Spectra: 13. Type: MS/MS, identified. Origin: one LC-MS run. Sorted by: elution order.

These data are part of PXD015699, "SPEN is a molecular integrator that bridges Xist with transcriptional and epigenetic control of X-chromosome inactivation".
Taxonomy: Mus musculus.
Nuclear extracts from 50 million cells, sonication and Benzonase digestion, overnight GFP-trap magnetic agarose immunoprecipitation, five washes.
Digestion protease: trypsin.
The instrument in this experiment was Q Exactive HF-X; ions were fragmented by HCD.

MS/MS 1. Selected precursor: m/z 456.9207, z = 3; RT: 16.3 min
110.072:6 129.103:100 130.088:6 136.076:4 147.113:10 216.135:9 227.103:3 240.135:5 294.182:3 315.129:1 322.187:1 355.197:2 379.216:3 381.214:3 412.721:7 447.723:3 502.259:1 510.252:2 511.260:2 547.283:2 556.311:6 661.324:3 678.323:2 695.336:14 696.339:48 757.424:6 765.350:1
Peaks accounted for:
y1-H2O+ 129.10
y1-NH3+ 130.09
y1+ 147.11
b2-H2O+ 240.14
b3+ 355.20
y6++ 379.22
y4+ 547.28
y9++ 556.31
y6+ 757.42
Suggested sequence: KEPEKPIDREK (0.90)
Formula: C59H101N17O20; Monoisotopic mass: 1367.7409 Da; Matched intensity: 54%; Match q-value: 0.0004; Residues the ladder does not order: K1-E2, E4-K5, P6-I7, D8-E10

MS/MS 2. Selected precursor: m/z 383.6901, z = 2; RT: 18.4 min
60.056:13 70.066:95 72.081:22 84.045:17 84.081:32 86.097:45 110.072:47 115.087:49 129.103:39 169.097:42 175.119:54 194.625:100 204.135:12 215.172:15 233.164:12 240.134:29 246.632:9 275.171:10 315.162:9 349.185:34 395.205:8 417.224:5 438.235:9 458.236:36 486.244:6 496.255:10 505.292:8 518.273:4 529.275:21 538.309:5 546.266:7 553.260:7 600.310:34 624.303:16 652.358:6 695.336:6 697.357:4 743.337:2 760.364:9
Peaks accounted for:
K-NH3 immonium 84.08
a2+ 115.09
y1-H2O+ 129.10
y2+ 204.14
y3+ 275.17
y4+ 438.24
y5+ 553.26
y6+ 624.30
y7+ 695.34
Suggested sequence: AAADYAGK (0.90)
Formula: C33H51N9O12; Monoisotopic mass: 765.3657 Da; Matched intensity: 20%; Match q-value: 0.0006; Residues the ladder does not order: G7-K8

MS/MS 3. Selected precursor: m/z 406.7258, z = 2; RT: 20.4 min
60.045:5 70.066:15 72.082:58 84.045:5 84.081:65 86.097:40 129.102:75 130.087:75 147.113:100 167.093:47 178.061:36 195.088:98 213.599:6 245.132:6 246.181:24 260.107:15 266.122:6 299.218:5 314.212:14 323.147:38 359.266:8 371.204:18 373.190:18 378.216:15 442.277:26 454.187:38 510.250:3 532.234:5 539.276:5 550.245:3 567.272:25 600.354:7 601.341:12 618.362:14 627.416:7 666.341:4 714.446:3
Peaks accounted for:
V immonium 72.08
Q-NH3 immonium 84.05
K-NH3 immonium 84.08
L/I immonium 86.10
y1-H2O+ 129.10
y1-NH3+ 130.09
y1+ 147.11
a2+ 167.09
b2+ 195.09
internal ML 245.13
y2+ 246.18
internal QM 260.11
b3+ 323.15
y3+ 359.27
internal QML 373.19
y6++ 378.22
b4+ 454.19
internal HQML 510.25
a5+ 539.28
b5-NH3+ 550.25
b5+ 567.27
y5-NH3+ 601.34
y5+ 618.36
b6+ 666.34
Suggested sequence: GHQMLVK (0.99)
Formula: C35H61N11O9S; Monoisotopic mass: 811.4374 Da; Matched intensity: 84%; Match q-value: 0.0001; Residues the ladder does not order: none

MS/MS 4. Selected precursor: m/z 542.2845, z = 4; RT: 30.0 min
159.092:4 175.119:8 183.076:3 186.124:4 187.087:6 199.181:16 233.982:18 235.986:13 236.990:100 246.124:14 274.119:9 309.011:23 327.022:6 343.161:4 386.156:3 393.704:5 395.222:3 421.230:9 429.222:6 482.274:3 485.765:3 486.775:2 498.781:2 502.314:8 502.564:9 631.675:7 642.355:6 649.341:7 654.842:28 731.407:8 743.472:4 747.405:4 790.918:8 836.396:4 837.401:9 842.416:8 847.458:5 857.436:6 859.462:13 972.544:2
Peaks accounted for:
W immonium 159.09
y1+ 175.12
a2+ 246.12
b2+ 274.12
y8++ 395.22
y19+++ 631.68
y13++ 654.84
y15++ 747.41
y16++ 790.92
y17++ 847.46
Suggested sequence: SWAQLSGKPVGHEGGLRGSSR (0.90)
Formula: C92H148N32O29; Monoisotopic mass: 2165.1090 Da; Matched intensity: 22%; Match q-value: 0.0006; Residues the ladder does not order: S1-W2, A3-Q4, G7-K8, P9-E13, G14-S20

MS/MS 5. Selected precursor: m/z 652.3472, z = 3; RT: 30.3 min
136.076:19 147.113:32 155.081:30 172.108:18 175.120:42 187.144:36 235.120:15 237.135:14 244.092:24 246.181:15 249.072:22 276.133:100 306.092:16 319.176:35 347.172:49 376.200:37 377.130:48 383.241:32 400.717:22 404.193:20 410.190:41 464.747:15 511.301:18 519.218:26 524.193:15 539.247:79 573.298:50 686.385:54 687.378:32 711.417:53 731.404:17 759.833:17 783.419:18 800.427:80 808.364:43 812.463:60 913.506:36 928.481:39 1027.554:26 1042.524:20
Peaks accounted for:
y1+ 147.11
a2+ 187.14
internal HV 237.14
y2+ 246.18
y3+ 383.24
b7++ 400.72
b8++ 464.75
y4+ 511.30
b5+ 573.30
b6+ 686.39
y6+ 711.42
b7+ 800.43
y7+ 812.46
y8+ 913.51
b8+ 928.48
y9+ 1027.55
b9+ 1042.52
Suggested sequence: TIRSDLNQNTTSIQHVK (0.99)
Formula: C81H139N27O29; Monoisotopic mass: 1954.0232 Da; Matched intensity: 44%; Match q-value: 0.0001; Residues the ladder does not order: T1-D5, S12-I13

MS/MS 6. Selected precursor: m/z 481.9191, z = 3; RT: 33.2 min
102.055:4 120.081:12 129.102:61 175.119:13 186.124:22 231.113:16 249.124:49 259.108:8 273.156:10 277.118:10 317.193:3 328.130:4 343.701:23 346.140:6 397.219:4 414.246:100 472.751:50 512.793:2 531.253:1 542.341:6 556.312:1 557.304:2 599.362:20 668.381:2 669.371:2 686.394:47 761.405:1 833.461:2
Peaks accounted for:
E immonium 102.06
y1+ 175.12
y9++ 512.79
y10++ 556.31
y5+ 557.30
y6-NH3+ 668.38
Suggested sequence: SSSASPELKDGLPR (0.90)
Formula: C60H102N18O23; Monoisotopic mass: 1442.7365 Da; Matched intensity: 5%; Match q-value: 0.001; Residues the ladder does not order: S1-A4, P6-K9, D10-P13

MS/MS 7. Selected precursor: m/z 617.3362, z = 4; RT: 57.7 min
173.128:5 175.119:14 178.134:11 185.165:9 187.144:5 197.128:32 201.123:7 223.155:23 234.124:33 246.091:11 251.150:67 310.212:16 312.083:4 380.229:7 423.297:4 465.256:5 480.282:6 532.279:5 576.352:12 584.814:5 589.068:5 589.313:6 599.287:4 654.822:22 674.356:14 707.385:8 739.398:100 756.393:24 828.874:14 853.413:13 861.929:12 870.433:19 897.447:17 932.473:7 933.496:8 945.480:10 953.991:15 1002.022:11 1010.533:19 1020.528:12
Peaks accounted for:
internal SI-CO 173.13
y1+ 175.12
internal PV 197.13
internal SI 201.12
a2+ 223.16
b2+ 251.15
internal PVI 310.21
internal PVIL 423.30
y8++ 465.26
y21++++ 589.07
y6-H2O+ 599.29
y11++ 654.82
y20+++ 739.40
y15-NH3++ 853.41
y15++ 861.93
y16++ 897.45
y17-NH3++ 945.48
y17++ 953.99
y18-NH3++ 1002.02
y18++ 1010.53
Suggested sequence: LHPVILASIVDSYERRNEGAAR (0.90)
Formula: C107H176N34O33; Monoisotopic mass: 2465.3139 Da; Matched intensity: 64%; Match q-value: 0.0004; Residues the ladder does not order: P3-V4, S8-D11, S12-E14, R15-A21

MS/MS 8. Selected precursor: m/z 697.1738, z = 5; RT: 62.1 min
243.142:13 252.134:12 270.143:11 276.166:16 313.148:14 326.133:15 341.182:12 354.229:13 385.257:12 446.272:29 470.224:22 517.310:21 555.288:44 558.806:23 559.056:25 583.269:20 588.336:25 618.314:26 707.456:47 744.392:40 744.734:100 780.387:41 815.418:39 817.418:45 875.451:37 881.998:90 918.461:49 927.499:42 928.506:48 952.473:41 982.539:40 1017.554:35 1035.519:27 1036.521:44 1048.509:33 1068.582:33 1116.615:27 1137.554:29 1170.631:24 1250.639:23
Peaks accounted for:
b2+ 243.14
internal PTA-H2O 252.13
internal PTA 270.14
internal PSQ 313.15
internal PTAA 341.18
y6++ 354.23
y3+ 385.26
internal PTAAE 470.22
b5+ 555.29
internal PLQED 583.27
y15+++ 588.34
y6+ 707.46
y20+++ 744.73
y15++ 882.00
y18++ 1017.55
y20++ 1116.62
b10+ 1137.55
b11+ 1250.64
Suggested sequence: NKPSQPLQEDLPTAAEPLMEVTKQEPPKPLR (0.90)
Formula: C153H253N41O49S; Monoisotopic mass: 3480.8287 Da; Matched intensity: 43%; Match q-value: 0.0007; Residues the ladder does not order: N1-K2, P3-Q5, P6-D10, P12-T13, A14-E16, P17-E25, P26-K28, P29-R31

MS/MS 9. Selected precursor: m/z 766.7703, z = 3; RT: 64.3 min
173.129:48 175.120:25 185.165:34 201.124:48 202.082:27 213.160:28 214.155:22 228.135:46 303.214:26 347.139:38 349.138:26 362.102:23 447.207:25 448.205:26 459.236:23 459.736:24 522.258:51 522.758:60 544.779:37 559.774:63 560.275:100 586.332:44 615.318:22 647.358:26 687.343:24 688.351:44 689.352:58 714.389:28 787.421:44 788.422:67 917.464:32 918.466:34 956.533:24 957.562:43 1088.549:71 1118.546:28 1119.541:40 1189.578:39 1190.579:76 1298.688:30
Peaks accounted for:
a2+ 173.13
y1+ 175.12
b2+ 201.12
y10++ 544.78
y6+ 586.33
y7+ 714.39
y10+ 1088.55
y12+ 1298.69
Suggested sequence: SILSKPFKVPIPNYQGPLGSR (0.90)
Formula: C107H172N28O28; Monoisotopic mass: 2297.2896 Da; Matched intensity: 21%; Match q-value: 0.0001; Residues the ladder does not order: S1-I2, L3-V9, P10-I11, P12-Y14, G16-S20

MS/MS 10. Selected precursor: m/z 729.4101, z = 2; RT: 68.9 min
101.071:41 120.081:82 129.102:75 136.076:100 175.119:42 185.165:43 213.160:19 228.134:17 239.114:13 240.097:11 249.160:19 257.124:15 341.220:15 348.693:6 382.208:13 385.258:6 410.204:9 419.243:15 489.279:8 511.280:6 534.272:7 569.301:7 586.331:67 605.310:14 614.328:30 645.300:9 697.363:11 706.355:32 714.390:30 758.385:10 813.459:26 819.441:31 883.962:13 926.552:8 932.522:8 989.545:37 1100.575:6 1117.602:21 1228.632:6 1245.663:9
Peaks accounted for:
Q immonium 101.07
y1+ 175.12
a2+ 185.17
b2+ 213.16
b3+ 341.22
y3+ 419.24
y4+ 534.27
y5+ 605.31
y11-H2O++ 614.33
y6+ 706.36
y7+ 819.44
y8+ 932.52
y9+ 989.55
y10-NH3+ 1100.58
y10+ 1117.60
y11-NH3+ 1228.63
y11+ 1245.66
Suggested sequence: LVQQGLLTADMLR (0.99)
Formula: C63H112N18O19S; Monoisotopic mass: 1456.8072 Da; Matched intensity: 40%; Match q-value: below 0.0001; Residues the ladder does not order: L1-V2, M11-L12

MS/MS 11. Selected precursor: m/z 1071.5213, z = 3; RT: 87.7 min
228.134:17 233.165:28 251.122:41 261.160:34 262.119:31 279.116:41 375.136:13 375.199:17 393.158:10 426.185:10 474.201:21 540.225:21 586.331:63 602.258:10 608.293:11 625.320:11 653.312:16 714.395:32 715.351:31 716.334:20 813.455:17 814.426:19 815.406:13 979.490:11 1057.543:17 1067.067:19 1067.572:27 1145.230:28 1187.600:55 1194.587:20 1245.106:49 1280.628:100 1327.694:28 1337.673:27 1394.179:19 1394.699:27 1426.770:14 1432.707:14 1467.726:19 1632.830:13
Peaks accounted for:
a2+ 251.12
internal GGF 262.12
b2+ 279.12
internal FNI 375.20
internal MFN 393.16
b3+ 426.19
b4+ 540.23
a5+ 625.32
b5+ 653.31
y21++ 1187.60
y22++ 1245.11
y23++ 1280.63
y25++ 1394.18
y12+ 1432.71
y26++ 1467.73
y14+ 1632.83
Suggested sequence: FMFNIADGGFTELHSLWQNEERAATVTK (0.90)
Formula: C144H214N38O44S; Monoisotopic mass: 3211.5397 Da; Matched intensity: 46%; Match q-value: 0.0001; Residues the ladder does not order: F1-M2, G8-H14, S15-L16, W17-K28

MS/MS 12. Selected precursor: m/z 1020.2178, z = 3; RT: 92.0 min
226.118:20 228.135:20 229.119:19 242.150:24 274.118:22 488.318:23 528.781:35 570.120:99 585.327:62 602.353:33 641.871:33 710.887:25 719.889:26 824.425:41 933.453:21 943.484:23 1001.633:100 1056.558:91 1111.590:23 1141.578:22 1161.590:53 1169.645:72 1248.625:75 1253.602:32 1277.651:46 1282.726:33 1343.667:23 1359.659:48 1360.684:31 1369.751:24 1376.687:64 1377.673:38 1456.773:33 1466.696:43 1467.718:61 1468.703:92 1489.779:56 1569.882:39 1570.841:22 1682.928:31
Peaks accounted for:
internal IN 228.14
internal EV 229.12
internal LQ 242.15
b2+ 274.12
y4+ 488.32
b10++ 528.78
b11++ 585.33
b12++ 641.87
b14-H2O++ 719.89
b9+ 943.48
b10+ 1056.56
y10+ 1161.59
b11+ 1169.65
y11+ 1248.63
b24-NH3++ 1277.65
b12+ 1282.73
y12-NH3+ 1359.66
b13+ 1369.75
y12+ 1376.69
b14+ 1456.77
y13+ 1489.78
b15+ 1569.88
b16+ 1682.93
Suggested sequence: SWASINRGAIILSSLLQSCDQEVVNKVK (0.90)
Formula: C133H224N38O42S; Monoisotopic mass: 3057.6281 Da; Matched intensity: 57%; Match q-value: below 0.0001; Residues the ladder does not order: S1-W2, A3-A9, C19-V24, N25-K28

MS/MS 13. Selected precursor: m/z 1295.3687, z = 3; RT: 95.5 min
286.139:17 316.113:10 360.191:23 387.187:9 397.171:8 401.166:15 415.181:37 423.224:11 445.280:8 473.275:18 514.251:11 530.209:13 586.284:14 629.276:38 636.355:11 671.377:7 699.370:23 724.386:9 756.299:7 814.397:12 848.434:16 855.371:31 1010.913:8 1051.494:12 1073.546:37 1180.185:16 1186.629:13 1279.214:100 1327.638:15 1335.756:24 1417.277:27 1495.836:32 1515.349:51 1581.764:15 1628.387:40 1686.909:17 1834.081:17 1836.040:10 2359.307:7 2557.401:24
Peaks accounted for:
b3+ 286.14
internal EGE 316.11
internal PVY 360.19
a4+ 387.19
b4-H2O+ 397.17
internal GEVD 401.17
b4+ 415.18
internal PEPV 423.22
internal PVYI 473.28
b5+ 514.25
internal PEPVY 586.28
b6+ 629.28
y6+ 636.36
internal PVYIPT 671.38
internal PEPVYI 699.37
y8+ 848.43
b8+ 855.37
b10+ 1051.49
y10+ 1073.55
y22++ 1180.19
y11+ 1186.63
y24++ 1279.21
b12+ 1327.64
y25++ 1335.76
y26++ 1417.28
y14+ 1495.84
y28++ 1515.35
y30++ 1628.39
y17+ 1834.08
y22+ 2359.31
y24+ 2557.40
Suggested sequence: VEGEVDPEPVYIPTPSVIEPIKPLVLPQPDLSSTTK (0.90)
Formula: C178H287N39O57; Monoisotopic mass: 3883.0758 Da; Matched intensity: 88%; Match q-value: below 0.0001; Residues the ladder does not order: V1-G3, P7-E8, P9-V10, P13-T14, P15-E19, P20-K22, P23-V25, P27-Q28, P29-D30, L31-K36